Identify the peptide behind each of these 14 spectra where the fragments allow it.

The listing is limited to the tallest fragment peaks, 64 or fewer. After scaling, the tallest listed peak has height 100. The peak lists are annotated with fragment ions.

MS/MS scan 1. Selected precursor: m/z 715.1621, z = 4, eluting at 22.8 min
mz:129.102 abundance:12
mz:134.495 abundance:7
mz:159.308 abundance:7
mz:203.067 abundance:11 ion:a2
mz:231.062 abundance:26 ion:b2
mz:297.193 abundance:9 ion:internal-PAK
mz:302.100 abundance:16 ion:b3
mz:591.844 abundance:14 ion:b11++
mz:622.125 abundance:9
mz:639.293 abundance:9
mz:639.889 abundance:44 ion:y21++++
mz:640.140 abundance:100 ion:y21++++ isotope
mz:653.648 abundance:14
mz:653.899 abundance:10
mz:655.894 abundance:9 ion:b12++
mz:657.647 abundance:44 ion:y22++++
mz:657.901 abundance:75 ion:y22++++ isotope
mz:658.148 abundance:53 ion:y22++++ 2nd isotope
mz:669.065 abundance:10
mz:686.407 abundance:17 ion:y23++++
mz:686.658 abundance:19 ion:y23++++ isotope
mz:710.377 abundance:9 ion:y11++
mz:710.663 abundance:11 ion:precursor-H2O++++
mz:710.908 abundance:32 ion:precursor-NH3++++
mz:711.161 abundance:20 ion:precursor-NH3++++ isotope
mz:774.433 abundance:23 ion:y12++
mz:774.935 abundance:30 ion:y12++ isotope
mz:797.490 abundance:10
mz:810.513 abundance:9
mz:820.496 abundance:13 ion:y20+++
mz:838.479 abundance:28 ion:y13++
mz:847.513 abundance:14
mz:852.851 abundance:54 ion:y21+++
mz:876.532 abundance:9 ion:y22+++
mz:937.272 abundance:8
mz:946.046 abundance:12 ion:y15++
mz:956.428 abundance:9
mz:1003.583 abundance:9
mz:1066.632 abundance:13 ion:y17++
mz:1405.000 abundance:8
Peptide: DDAPAKKKLSKKKLARQKEKMMRE - 90%
Modifications: none
Molecular formula: C122H221N39O35S2
Monoisotopic mass: 2856.6154 Da
From protein: Large ribosomal subunit protein uL22 (LOC113503318, A0A7E5WJV7)

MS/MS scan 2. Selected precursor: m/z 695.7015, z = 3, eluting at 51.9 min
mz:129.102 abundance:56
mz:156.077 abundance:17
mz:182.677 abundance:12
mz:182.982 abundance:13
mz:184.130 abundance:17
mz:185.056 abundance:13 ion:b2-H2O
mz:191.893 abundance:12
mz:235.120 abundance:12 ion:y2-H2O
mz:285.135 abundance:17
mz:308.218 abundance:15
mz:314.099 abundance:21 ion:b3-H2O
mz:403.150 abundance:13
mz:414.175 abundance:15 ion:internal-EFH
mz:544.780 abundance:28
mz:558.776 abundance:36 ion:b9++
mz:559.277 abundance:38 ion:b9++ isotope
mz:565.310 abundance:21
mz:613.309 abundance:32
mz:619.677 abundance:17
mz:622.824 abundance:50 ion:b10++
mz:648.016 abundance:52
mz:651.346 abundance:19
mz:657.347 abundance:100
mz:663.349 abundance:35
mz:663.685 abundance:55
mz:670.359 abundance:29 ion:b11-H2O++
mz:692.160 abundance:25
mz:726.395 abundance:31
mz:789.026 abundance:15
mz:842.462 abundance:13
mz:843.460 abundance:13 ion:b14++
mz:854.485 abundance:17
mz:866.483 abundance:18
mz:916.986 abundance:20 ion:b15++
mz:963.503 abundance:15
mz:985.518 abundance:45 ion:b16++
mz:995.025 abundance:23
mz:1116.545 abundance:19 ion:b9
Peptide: DSEIKRSYHKLAKEFHP - 90%
Modifications: none
Molecular formula: C94H145N27O27
Monoisotopic mass: 2084.0803 Da
From protein: DnaJ homolog subfamily A member 2-like (LOC113501015, A0A7E5WAV9)

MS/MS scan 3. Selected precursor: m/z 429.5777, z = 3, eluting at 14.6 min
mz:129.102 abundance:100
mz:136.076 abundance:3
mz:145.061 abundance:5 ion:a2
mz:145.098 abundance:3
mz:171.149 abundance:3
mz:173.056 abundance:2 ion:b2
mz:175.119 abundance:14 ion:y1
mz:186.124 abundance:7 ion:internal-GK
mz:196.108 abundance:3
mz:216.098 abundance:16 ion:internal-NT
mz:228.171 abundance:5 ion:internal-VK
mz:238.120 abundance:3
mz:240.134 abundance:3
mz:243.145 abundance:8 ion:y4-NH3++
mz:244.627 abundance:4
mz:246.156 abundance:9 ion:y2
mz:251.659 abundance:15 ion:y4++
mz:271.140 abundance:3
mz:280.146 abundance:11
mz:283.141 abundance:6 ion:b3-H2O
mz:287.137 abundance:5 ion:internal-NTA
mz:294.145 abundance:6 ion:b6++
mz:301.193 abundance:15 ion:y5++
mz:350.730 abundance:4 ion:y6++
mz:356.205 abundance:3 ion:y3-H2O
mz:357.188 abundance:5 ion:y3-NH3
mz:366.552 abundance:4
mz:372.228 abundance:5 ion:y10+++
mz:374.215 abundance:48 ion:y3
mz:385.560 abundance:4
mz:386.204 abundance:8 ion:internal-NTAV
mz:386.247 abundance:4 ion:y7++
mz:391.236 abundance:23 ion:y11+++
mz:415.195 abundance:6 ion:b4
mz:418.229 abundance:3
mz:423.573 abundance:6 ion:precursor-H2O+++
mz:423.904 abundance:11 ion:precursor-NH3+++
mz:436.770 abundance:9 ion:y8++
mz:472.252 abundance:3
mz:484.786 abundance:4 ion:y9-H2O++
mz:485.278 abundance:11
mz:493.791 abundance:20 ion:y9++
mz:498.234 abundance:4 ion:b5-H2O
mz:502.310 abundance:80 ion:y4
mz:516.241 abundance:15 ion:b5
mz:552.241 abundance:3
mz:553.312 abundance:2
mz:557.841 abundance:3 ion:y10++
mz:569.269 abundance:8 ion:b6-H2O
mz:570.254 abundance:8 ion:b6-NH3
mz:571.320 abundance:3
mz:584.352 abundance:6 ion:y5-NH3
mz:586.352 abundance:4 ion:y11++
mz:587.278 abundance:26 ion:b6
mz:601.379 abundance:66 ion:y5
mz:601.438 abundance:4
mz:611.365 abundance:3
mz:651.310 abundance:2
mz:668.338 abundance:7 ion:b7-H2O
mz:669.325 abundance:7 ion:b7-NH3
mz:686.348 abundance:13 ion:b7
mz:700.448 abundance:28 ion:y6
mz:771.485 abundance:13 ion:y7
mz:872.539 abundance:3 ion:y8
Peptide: DGKNTAVVKQAR - 99%
Modifications: none
Molecular formula: C53H95N19O18
Monoisotopic mass: 1285.7102 Da
From protein: High mobility group protein 20A (LOC113499039, A0A7E5W3G0)

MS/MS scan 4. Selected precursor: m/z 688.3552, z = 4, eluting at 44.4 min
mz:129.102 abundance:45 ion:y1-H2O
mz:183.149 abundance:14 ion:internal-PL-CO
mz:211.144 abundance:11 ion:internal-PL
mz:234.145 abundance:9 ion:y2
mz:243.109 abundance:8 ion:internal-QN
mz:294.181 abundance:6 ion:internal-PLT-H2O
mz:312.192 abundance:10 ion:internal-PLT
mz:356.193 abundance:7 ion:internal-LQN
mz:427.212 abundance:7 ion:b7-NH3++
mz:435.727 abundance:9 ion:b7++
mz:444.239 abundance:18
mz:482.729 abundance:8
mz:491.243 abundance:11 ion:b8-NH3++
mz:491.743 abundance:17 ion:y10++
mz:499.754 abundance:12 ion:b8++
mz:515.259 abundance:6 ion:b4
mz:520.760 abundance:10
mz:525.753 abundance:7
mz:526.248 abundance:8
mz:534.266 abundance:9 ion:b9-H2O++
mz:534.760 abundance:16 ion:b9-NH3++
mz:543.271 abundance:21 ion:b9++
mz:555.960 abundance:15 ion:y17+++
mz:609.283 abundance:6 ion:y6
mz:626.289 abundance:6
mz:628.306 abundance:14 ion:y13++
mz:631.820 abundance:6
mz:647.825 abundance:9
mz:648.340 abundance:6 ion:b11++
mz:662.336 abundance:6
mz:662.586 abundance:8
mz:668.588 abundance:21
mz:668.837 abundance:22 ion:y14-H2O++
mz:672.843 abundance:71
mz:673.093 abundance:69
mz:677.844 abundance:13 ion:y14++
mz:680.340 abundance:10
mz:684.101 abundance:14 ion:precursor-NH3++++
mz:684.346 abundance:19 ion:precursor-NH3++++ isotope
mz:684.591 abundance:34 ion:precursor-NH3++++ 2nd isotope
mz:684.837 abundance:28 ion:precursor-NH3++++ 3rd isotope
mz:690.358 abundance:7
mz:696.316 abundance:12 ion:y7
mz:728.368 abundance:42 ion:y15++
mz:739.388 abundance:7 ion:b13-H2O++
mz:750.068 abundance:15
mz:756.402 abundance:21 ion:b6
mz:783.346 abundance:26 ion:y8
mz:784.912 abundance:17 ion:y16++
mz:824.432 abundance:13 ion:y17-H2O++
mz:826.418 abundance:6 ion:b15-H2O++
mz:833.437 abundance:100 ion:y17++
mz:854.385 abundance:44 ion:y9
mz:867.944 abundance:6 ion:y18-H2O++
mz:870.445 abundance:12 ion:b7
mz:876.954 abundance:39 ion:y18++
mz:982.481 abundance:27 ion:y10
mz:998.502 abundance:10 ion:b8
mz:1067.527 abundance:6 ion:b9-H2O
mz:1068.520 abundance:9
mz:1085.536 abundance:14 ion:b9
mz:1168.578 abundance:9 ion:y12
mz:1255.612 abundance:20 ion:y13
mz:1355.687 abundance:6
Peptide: DKRDLQNQSPLTVSSVKASSSSSNSK - 99%
Modifications: none
Molecular formula: C111H192N36O45
Monoisotopic mass: 2749.3842 Da
From protein: HECT-type E3 ubiquitin transferase (LOC113492745, A0A7E5VD20)

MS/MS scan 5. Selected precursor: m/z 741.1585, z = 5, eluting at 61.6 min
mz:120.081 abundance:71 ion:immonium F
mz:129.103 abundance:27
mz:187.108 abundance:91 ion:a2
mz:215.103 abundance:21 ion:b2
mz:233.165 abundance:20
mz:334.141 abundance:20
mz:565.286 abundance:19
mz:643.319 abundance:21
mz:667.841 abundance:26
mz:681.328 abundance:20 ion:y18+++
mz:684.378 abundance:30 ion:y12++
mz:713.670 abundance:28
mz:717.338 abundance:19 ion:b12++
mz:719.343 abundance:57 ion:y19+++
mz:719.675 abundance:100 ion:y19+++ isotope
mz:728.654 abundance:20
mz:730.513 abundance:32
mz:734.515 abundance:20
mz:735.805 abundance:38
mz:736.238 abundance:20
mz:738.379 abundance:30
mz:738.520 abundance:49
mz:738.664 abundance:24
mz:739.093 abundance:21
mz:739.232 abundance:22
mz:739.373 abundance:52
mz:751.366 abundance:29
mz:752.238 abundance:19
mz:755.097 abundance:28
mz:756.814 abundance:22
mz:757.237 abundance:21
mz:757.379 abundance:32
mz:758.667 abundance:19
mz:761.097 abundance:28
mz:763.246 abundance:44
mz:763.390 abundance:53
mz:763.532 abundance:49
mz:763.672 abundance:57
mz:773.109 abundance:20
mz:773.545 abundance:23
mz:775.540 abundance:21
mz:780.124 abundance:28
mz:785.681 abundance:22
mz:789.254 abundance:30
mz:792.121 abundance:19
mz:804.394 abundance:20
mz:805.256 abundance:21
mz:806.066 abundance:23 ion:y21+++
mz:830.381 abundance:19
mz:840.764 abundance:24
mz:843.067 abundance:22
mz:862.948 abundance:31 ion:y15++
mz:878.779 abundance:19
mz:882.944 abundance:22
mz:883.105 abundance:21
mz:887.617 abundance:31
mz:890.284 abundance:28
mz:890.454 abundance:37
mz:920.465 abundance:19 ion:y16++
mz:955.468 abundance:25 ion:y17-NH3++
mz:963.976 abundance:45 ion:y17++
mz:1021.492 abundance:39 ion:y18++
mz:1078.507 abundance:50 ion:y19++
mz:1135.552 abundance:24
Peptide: DVSFHKENSIEFLNDSDNENELKQRHSVGSRA - 90%
Modifications: none
Molecular formula: C155H241N49O57
Monoisotopic mass: 3700.7466 Da
From protein: Rapamycin-insensitive companion of mTOR (LOC113494981, A0A7E5VM20)

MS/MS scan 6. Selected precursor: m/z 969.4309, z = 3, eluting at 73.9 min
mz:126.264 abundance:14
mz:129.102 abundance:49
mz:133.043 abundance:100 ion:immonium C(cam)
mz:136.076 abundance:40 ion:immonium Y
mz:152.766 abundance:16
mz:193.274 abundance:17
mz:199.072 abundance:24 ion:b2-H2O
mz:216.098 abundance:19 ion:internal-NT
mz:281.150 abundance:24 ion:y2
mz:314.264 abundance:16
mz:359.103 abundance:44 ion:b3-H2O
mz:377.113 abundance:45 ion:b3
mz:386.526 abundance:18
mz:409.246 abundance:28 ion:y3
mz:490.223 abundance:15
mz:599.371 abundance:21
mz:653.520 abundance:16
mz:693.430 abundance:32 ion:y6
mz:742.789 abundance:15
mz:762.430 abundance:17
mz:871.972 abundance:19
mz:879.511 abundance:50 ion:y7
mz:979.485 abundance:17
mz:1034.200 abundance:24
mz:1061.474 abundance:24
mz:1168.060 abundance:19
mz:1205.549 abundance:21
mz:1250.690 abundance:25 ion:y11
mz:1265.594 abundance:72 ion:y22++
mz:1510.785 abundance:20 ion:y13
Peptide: DTC[Carbamidomethyl]PTGC[Carbamidomethyl]GC[Carbamidomethyl]KC[Carbamidomethyl]VMEGNTVWKGVKYV - 90%
Modifications: carbamidomethylation on C3, carbamidomethylation on C7, carbamidomethylation on C9 and carbamidomethylation on C11
Molecular formula: C121H192N34O39S5
Monoisotopic mass: 2905.2689 Da
From protein: GATOR complex protein WDR59 (LOC113493264, A0A7E5VFD9)

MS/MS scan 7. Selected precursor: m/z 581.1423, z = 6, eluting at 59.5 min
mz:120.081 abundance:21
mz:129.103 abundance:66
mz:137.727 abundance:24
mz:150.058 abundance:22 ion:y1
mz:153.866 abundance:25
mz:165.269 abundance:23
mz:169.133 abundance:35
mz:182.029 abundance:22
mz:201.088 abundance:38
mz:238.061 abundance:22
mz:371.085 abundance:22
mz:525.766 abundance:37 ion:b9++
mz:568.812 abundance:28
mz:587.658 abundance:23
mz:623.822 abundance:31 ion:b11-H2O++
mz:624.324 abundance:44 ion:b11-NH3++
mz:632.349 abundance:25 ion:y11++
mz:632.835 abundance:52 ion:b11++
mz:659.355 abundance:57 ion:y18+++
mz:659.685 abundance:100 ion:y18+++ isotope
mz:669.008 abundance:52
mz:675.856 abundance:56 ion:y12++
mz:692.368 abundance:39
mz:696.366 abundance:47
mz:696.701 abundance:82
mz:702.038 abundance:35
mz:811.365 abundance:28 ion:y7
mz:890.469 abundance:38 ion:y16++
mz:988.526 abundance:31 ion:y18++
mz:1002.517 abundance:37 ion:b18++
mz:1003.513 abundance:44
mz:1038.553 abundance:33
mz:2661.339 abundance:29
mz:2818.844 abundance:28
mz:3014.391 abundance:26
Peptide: DKHLLNEAEITIEPVDSVKSPVKKHGRHSSM - 90%
Modifications: none
Molecular formula: C150H249N45O48S
Monoisotopic mass: 3480.8147 Da
From protein: Golgi-specific brefeldin A-resistance guanine nucleotide exchange factor 1 (LOC113503891, A0A7E5WNB1)

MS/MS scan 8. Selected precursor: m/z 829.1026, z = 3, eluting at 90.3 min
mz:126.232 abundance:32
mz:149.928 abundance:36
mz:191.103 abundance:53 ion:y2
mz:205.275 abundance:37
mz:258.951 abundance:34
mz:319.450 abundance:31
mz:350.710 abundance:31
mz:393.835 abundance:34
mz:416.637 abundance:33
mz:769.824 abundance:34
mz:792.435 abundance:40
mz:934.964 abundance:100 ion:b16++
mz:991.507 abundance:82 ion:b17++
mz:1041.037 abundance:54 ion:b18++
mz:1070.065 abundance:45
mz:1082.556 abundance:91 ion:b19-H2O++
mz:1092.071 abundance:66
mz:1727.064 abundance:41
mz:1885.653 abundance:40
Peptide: DKFIRLVGDRYDSSTDLVTITA - 60%

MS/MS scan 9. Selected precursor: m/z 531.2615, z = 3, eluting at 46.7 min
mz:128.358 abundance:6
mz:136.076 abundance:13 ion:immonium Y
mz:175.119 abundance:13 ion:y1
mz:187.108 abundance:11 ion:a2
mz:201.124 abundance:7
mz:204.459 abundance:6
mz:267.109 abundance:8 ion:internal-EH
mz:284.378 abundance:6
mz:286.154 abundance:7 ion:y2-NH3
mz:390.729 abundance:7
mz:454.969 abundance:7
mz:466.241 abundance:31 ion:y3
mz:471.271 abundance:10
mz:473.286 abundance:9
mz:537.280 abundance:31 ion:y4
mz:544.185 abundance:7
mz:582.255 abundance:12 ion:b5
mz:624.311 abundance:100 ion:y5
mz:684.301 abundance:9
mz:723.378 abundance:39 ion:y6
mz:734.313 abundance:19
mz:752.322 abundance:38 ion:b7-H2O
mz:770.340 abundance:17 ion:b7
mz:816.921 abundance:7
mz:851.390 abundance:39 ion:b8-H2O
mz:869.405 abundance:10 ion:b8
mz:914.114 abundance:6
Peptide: DVEHTTSVVSAYQR - 99%
Modifications: none
Molecular formula: C67H106N20O25
Monoisotopic mass: 1590.7638 Da
From protein: Titin isoform X1 (LOC113495447, A0A7E5VNR1)

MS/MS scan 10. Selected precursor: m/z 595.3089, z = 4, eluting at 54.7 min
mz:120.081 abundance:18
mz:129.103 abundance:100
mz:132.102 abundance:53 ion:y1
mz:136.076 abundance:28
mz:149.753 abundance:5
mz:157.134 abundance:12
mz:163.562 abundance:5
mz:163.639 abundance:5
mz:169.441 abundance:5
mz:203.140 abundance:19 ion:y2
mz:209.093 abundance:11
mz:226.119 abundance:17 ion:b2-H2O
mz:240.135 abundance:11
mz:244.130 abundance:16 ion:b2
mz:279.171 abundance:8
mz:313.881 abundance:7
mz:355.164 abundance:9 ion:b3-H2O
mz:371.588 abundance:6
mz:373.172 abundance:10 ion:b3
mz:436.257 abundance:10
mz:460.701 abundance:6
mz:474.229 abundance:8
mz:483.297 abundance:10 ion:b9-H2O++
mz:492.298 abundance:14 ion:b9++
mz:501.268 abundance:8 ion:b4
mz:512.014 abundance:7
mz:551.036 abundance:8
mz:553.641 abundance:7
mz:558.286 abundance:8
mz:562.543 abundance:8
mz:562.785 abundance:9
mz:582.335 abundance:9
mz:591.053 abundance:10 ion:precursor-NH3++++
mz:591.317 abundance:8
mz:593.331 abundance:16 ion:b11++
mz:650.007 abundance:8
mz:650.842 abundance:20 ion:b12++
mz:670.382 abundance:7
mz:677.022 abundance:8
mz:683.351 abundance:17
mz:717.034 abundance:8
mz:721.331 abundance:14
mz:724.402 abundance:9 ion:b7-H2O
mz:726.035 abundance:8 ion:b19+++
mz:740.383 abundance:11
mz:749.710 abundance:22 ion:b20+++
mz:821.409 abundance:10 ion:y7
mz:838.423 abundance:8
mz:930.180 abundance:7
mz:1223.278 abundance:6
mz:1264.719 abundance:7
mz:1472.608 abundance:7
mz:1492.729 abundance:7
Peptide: DKEKLGAKLSDDEKTKMEEAI - 90%
Modifications: none
Molecular formula: C100H172N26O38S
Monoisotopic mass: 2377.2047 Da

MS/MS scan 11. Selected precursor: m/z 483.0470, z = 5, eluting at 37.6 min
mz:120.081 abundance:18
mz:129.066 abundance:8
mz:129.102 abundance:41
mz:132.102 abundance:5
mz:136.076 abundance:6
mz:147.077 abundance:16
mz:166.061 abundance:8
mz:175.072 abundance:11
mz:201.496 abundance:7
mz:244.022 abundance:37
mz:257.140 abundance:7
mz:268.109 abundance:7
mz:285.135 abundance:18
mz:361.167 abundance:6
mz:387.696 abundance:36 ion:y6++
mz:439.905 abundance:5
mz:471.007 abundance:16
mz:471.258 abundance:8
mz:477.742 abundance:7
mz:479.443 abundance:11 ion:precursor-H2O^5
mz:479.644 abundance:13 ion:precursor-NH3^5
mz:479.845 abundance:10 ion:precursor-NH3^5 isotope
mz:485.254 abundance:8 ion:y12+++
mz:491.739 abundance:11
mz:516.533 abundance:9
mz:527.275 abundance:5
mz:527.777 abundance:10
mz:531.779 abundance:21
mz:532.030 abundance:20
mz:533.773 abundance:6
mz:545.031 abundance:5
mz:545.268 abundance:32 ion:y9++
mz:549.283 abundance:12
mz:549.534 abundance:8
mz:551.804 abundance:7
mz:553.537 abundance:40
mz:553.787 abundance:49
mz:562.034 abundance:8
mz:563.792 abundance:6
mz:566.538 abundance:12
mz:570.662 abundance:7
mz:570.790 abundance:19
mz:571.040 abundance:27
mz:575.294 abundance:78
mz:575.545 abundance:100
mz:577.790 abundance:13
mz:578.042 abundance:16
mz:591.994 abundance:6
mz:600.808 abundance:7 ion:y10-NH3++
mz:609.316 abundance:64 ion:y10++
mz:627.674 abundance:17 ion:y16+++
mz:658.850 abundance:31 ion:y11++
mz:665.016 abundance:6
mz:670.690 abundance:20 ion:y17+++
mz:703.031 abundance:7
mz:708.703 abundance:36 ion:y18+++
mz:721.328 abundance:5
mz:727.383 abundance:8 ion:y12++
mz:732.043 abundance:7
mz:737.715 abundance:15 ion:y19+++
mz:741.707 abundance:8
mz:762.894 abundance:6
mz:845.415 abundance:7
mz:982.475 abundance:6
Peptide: [Acetyl]-ASSNEARVTHVKVSENRDRVD - 90%
Modifications: acetylation on the N-terminus
Molecular formula: C97H163N35O37
Monoisotopic mass: 2410.1949 Da
From protein: Uncharacterized protein LOC113496134 (LOC113496134, A0A7E5VRY9)

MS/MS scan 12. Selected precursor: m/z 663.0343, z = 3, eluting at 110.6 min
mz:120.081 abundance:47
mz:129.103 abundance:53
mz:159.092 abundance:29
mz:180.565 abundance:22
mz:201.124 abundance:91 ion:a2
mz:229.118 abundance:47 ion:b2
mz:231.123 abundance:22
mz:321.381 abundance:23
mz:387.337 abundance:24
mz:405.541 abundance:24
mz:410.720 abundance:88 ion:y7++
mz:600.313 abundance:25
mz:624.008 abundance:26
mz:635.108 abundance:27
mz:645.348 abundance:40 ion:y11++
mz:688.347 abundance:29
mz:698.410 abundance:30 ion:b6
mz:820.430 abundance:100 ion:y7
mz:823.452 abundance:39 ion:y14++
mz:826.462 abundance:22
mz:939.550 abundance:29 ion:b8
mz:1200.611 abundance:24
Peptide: DLLDKLLQLDPAKRYDA - 90%
Modifications: none
Molecular formula: C89H147N23O28
Monoisotopic mass: 1986.0786 Da
From protein: Cyclin-dependent kinase 9 (LOC113505617, A0A7E5WUI6)

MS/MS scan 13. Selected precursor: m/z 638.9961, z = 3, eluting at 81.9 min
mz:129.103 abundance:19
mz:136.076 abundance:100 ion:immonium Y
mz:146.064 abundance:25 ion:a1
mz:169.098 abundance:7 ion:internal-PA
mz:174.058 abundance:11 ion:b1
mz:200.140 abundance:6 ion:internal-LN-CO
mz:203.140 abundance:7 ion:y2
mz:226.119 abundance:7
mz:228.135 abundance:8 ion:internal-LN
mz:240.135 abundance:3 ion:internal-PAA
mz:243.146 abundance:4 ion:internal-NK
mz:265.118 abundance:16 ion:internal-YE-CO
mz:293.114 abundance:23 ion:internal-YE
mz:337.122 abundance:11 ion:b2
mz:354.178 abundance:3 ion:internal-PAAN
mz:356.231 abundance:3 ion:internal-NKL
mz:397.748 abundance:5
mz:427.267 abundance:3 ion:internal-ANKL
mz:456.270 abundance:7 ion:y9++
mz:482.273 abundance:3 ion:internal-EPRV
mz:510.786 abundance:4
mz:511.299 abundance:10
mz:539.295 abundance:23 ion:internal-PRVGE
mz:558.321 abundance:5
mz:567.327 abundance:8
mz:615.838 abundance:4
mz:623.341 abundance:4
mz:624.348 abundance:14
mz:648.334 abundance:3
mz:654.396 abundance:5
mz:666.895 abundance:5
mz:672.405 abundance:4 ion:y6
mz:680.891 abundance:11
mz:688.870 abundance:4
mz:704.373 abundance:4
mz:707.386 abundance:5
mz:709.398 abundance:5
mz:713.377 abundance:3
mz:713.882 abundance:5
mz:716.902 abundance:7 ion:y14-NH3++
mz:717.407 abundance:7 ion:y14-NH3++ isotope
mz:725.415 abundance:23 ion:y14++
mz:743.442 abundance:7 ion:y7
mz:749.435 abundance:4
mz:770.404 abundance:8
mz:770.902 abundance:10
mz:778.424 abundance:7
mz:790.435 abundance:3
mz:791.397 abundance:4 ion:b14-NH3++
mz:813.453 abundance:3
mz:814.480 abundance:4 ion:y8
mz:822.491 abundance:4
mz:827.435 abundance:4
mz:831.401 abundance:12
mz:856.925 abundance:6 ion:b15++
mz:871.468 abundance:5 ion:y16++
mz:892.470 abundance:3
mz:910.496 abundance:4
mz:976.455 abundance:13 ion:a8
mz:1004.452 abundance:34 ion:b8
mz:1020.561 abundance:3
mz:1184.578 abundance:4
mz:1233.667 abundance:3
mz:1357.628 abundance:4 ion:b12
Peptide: [Acetyl]-MYEPRVGEPAANKLNIA - 99%
Modifications: acetylation on the N-terminus
Molecular formula: C84H135N23O26S
Monoisotopic mass: 1913.9669 Da
From protein: Uncharacterized protein LOC113494602 (LOC113494602, A0A7E5VKU7)

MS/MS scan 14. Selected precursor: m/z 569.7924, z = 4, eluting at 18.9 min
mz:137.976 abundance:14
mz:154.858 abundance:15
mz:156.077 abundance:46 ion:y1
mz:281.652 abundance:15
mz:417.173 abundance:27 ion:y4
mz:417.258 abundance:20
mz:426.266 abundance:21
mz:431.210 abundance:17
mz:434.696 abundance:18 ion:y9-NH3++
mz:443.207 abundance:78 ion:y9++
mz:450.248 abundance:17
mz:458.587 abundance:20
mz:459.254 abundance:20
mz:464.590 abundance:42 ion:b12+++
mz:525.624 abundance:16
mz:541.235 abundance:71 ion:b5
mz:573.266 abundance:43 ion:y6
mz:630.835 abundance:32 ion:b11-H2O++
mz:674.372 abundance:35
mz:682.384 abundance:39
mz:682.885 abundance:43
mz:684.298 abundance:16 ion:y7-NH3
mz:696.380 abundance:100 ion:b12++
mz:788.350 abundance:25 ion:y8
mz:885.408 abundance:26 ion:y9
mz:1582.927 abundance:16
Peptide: DGRPDKRKSHTLPSQGVSSSH - 90%
Modifications: none
Molecular formula: C93H154N34O33
Monoisotopic mass: 2275.1418 Da
From protein: Rapamycin-insensitive companion of mTOR (LOC113494981, A0A7E5VM20)

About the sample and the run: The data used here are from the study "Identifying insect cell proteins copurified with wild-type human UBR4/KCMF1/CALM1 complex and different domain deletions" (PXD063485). Organism of origin: Trichoplusia ni. Recorded for this sample: strain: High Five cells; material: purified recombinant human UBR4/KCMF1/CALM1 complex with copurified insect proteins; extract: HisTrap affinity and size-exclusion purification. Peptides were generated by digestion with Asp-N. Instrument: Orbitrap Exploris 480, HCD.